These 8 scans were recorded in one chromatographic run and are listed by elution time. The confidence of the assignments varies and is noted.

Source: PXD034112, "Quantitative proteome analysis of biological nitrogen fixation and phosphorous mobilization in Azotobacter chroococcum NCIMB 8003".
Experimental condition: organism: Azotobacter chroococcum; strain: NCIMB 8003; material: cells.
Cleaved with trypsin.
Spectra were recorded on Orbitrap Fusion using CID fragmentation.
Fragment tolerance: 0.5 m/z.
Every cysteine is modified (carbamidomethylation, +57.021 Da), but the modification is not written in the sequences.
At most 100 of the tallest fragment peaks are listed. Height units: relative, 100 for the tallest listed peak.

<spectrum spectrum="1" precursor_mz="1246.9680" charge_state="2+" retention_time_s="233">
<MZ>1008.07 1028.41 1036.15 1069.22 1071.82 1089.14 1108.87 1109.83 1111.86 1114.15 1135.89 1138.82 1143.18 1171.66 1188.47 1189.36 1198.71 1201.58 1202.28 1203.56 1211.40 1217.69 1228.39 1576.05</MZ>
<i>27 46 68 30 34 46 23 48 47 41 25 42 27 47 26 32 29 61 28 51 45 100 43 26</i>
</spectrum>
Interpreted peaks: none made
Best candidate: not identified

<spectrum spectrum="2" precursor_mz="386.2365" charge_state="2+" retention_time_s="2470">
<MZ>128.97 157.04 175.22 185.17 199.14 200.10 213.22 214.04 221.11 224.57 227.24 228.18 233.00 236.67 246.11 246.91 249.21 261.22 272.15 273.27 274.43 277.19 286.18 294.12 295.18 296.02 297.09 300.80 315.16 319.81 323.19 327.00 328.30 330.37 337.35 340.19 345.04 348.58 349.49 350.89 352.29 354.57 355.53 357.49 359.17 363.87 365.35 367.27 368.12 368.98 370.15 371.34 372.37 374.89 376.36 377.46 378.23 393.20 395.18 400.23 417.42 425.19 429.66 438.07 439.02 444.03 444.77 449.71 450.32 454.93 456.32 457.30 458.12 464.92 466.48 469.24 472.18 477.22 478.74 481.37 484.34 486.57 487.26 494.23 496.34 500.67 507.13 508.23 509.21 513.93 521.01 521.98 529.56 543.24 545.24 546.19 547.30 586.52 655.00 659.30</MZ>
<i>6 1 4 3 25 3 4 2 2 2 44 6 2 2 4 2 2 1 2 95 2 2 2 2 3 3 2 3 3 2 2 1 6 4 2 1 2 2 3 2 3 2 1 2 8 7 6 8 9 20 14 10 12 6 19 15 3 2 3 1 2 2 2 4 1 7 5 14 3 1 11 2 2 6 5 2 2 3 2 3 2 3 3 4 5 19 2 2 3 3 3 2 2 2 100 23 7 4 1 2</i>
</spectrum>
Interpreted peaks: none made
Best candidate: no confident match

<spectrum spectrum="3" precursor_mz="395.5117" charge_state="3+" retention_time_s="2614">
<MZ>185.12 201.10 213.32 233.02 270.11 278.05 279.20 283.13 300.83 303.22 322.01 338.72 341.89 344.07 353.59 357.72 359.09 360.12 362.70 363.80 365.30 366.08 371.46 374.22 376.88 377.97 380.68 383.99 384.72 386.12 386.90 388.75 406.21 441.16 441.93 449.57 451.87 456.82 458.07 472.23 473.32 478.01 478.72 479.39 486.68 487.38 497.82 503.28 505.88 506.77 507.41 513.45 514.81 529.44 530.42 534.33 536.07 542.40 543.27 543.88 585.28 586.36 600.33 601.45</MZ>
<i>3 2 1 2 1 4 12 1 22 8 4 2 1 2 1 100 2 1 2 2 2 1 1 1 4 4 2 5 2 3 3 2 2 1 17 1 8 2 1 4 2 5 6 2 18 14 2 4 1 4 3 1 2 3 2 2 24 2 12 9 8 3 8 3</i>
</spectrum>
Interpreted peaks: none made
Best candidate: unknown

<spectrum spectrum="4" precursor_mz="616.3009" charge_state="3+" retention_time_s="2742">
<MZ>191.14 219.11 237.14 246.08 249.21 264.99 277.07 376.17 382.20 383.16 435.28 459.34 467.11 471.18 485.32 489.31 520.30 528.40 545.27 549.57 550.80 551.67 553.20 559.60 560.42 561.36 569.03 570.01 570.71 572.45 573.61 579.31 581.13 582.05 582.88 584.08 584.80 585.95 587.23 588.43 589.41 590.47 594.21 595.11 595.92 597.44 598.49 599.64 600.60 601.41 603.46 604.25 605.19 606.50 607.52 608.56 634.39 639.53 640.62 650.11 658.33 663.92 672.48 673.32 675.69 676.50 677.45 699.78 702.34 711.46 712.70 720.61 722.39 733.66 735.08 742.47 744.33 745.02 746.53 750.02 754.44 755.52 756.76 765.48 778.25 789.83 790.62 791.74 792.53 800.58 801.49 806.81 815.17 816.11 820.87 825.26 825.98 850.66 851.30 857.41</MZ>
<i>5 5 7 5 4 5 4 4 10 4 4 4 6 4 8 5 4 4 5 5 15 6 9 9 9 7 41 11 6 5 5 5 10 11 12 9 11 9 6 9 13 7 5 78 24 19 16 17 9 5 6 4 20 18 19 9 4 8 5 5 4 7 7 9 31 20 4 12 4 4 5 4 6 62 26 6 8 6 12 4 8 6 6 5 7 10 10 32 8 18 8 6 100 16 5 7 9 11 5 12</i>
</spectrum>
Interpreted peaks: 569.03 -> y9^2; 675.69 -> y11^2 +TL; 733.66 -> y12^2 +D; 815.17 -> y13^2 +Y; 850.66 -> y14^2 +A; 219.11 -> b2 +M(+15.99)A; 382.20 -> b3 +Y
Best candidate: M(+15.99)AYDTLPYSESEIRR
Conf.: probable
Monoisotopic mass: 1845.8567 Da | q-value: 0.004 | Residues whose order the peaks leave open: T5-L6, P7-R15

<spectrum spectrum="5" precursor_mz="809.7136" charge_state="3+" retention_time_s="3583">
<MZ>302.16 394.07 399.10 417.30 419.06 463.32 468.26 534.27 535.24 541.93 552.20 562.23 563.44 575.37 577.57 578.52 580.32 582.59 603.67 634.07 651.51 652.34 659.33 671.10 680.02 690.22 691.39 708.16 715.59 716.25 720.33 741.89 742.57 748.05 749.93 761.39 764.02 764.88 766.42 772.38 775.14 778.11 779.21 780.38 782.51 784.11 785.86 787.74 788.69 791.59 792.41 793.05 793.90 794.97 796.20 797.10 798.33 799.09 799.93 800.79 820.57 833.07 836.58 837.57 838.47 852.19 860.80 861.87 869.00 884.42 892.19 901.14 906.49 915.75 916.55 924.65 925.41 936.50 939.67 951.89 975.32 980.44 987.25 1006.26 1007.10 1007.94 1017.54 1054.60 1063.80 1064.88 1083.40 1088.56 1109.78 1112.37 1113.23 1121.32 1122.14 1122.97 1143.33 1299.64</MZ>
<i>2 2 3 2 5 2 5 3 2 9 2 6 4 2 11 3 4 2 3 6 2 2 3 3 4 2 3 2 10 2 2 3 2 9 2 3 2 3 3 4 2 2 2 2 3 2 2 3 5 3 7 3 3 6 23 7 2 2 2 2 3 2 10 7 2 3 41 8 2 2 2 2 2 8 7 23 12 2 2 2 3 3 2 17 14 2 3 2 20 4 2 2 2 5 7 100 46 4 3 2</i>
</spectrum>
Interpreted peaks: none made
Best candidate: none found

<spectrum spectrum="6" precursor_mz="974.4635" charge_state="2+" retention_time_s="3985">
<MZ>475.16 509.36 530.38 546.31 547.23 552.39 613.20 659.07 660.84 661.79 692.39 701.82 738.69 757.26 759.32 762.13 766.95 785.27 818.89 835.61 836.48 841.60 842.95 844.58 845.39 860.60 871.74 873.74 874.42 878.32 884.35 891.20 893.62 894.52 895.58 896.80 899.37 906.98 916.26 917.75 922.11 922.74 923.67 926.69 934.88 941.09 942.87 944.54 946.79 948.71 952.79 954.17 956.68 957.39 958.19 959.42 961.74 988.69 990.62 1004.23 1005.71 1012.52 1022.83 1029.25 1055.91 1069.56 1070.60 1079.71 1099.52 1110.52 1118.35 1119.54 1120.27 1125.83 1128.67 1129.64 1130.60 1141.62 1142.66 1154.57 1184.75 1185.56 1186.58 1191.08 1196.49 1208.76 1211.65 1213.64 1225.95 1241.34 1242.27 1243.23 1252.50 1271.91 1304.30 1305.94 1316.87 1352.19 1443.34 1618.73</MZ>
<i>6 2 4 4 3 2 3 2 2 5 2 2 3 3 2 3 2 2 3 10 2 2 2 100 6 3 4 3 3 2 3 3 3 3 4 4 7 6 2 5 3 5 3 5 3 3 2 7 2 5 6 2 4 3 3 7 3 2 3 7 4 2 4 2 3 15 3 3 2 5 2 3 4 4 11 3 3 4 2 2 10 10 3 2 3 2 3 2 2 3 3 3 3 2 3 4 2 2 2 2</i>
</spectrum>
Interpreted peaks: 475.16 -> y4; 546.31 -> y5 +A; 1012.52 -> y9; 1141.62 -> y10 +E; 844.58 -> y15^2; 692.39 -> b6; 1099.52 -> b9 +DEY; 835.61 -> y15-H2O^2; 1142.66 -> y10 13C
Best candidate: LFPGNYDEYMTAATQAR
Conf.: uncertain

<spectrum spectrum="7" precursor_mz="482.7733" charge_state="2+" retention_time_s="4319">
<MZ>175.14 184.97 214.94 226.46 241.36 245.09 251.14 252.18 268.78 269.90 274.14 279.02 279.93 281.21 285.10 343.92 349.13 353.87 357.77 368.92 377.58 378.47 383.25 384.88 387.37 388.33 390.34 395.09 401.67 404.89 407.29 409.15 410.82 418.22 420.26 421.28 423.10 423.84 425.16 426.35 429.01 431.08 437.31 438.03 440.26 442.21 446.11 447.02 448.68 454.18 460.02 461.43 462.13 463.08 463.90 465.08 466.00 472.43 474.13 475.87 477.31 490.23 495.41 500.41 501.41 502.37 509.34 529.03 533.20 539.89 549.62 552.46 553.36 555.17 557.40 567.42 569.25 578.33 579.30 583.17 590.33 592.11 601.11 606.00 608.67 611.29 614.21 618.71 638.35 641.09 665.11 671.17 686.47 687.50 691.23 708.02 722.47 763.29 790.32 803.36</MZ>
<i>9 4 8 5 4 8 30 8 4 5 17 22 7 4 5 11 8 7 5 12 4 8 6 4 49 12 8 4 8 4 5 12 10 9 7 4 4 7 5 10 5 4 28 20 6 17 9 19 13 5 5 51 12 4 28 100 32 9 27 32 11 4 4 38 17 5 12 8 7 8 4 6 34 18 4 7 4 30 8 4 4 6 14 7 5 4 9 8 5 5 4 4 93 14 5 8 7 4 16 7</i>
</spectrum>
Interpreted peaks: 175.14 -> y1 +R; 274.14 -> y2 +V; 387.37 -> y3 +L; 500.41 -> y4 +L; 686.47 -> y5 +W; 343.92 -> y5^2; 279.02 -> b2 +DY; 465.08 -> b3 +W; 578.33 -> b4 +L; 691.23 -> b5 +L; 790.32 -> b6 +V; 447.02 -> b3-H2O; 251.14 -> a2; 437.31 -> a3; 388.33 -> y3 13C; 466.00 -> b3 13C; 501.41 -> y4 13C; 579.30 -> b4 13C; 687.50 -> y5 13C
Best candidate: DYWLLVR
Conf.: probable
Monoisotopic mass: 963.5178 Da | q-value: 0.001 | Residues whose order the peaks leave open: D1-Y2

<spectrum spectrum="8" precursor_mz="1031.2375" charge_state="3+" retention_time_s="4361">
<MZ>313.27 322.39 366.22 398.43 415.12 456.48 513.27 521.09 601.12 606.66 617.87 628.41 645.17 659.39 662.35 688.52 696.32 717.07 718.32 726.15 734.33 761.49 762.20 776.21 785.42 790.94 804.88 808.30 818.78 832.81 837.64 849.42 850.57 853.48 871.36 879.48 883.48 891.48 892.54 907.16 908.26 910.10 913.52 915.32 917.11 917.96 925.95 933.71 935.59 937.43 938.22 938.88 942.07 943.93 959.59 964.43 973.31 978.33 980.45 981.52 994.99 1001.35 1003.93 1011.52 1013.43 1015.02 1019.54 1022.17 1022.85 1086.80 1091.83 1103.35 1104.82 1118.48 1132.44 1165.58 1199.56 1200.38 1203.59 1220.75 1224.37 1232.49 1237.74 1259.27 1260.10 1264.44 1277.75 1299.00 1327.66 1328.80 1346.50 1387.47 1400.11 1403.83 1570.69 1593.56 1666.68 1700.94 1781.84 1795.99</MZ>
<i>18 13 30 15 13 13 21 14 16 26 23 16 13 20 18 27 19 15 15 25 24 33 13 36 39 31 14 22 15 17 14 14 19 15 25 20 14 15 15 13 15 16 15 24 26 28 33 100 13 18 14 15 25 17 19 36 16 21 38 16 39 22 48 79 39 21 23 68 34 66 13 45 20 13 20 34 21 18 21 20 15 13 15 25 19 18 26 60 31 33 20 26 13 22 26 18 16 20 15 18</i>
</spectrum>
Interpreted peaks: none made
Best candidate: unidentified